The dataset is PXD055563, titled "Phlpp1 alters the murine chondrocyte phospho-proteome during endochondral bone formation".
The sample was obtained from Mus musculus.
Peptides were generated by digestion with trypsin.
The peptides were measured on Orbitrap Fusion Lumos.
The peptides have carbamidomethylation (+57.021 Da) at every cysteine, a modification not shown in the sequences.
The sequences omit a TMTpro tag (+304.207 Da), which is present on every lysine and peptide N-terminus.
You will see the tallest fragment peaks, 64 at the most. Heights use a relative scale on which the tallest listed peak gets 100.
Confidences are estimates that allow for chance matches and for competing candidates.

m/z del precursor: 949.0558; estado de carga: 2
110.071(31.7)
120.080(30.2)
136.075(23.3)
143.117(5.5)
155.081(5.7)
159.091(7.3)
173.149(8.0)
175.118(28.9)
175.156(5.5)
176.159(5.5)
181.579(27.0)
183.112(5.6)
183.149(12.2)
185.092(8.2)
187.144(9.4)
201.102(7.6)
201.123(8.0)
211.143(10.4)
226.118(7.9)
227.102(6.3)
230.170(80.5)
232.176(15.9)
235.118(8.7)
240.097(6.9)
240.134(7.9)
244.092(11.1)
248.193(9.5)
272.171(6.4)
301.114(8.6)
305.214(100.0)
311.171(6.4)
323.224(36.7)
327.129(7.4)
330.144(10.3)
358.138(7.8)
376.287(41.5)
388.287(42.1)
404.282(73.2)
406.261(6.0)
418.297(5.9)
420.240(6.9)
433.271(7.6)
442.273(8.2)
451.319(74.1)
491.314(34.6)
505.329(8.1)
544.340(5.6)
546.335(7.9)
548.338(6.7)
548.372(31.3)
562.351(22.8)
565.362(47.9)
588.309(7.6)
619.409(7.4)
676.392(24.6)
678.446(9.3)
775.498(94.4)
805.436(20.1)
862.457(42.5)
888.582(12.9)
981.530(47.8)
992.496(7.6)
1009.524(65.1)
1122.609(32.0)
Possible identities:
- VSANEGFIPINK (confident)
Modified residues: only the fixed ones | Calculated mass: 1896.0966 Da | Matched intensity: 61% | From protein: Heparan-alpha-glucosaminide N-acetyltransferase (Hgsnat, Q3UDW8) | Protein positions: 545-556 | Taxon: Mus musculus | Observed mass: 1896.097 Da
Explained peaks: imm(F) 120.08, int. IP-CO 183.15, int. IP 211.14, int. NE 244.09, int. NEG 301.11, intact tag 305.21, a1 376.29, b1 404.28, y1 451.32, b2 491.31, b3-H2O 544.34, y2-NH3 548.34, b3 562.35, y2 565.36, b4 676.39, y3 678.45, y4 775.50, b5 805.44, b6 862.46, y5 888.58, a7 981.53, b7-NH3 992.50, b7 1009.52, b8 1122.61